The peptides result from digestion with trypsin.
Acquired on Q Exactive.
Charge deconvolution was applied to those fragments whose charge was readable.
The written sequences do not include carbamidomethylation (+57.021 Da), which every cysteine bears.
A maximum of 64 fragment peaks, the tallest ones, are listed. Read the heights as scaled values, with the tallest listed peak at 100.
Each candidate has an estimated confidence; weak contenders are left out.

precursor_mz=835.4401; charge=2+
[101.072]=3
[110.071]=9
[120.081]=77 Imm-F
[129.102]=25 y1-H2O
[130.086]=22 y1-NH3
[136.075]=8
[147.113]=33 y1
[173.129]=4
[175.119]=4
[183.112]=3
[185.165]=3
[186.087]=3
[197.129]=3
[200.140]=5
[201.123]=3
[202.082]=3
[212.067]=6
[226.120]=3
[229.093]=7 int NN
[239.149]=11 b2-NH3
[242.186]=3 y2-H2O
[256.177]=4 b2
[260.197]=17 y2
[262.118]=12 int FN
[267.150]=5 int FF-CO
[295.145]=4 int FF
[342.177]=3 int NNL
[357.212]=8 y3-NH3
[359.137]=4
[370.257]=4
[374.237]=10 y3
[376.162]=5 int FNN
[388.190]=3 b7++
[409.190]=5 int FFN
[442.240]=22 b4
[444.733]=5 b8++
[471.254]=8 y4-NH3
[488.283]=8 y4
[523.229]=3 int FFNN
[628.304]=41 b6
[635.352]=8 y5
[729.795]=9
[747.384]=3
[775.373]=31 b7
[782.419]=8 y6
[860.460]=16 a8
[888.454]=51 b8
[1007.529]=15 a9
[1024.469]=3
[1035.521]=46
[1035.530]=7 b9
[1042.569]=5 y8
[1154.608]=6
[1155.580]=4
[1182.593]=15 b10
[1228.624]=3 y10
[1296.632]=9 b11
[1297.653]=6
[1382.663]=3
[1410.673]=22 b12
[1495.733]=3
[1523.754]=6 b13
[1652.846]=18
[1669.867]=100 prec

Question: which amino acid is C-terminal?
Lysine, K.

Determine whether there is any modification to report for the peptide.
No, none.

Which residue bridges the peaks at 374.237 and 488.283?
They sit 114.046 apart, and that matches asparagine (N) (residue mass 114.043).

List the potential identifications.
* VRADADFIFFNNLK, very strong

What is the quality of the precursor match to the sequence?
Calculated m/z 835.4385 implies an error of +1.9 ppm.

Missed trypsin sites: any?
1, on the C-terminal side of R2.

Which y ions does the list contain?
y1, y2, y3, y4, y5, y6, y8 and y10.

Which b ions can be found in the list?
b2, b4, b6, b7, b8, b9, b10, b11, b12 and b13.